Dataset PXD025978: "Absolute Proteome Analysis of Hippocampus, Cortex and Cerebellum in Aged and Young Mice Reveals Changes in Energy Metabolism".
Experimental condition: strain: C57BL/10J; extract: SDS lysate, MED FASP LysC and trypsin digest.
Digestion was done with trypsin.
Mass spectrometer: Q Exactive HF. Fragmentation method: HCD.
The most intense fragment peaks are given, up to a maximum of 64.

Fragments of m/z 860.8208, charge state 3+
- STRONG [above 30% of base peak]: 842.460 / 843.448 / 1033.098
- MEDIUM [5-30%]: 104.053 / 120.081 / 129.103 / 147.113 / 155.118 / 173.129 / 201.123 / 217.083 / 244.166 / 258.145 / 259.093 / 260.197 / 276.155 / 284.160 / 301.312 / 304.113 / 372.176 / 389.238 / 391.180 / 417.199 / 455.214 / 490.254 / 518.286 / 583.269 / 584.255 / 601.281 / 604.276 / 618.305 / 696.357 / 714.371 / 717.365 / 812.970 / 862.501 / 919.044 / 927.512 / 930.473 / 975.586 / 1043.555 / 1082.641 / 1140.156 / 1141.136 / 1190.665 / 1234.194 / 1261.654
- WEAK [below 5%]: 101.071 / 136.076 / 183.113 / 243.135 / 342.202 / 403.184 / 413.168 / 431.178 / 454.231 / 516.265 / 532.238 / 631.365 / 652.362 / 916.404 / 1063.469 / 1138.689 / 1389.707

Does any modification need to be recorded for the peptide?
No.

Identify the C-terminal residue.
K = lysine.

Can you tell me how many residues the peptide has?
A total of 23 residues.

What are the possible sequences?
LSTDVDLIVEVLRSLPLVQVDEK
Reliability: very high, 99%

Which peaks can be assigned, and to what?
101.071: imm Q | 129.103: y1-H2O+ | 147.113: y1+ | 173.129: a2+ | 183.113: b2-H2O+ | 201.123: b2+ | 217.083: int(TD) | 258.145: y2-H2O+ | 276.155: y2+ | 284.160: b3-H2O+ | 304.113: int(STD) | 342.202: int(DLI) | 391.180: y3+ | 403.184: int(STDV) | 417.199: b4+ | 431.178: int(TDVD) | 490.254: y4+ | 516.265: b5+ | 601.281: y5-NH3+ | 618.305: y5+ | 652.362: int(PLVQVD) | 717.365: y6+ | 812.970: y14++ | 862.501: y15++ | 919.044: y16++ | 927.512: y8+ | 975.586: y17++ | 1033.098: y18++ | 1082.641: y19++ | 1140.156: y20++ | 1190.665: y21++ | 1234.194: y22++
Further peaks fit a co-eluting peptide: QEGIATSDNFMQAFLNVLEQCPK, 3+, precursor 861.75. Ions: 244.166: y2+ | 604.276: y5+ | 916.404: b9+ | 930.473: y8+ | 1043.555: y9+ | 1063.469: b10+ | 1261.654: y11+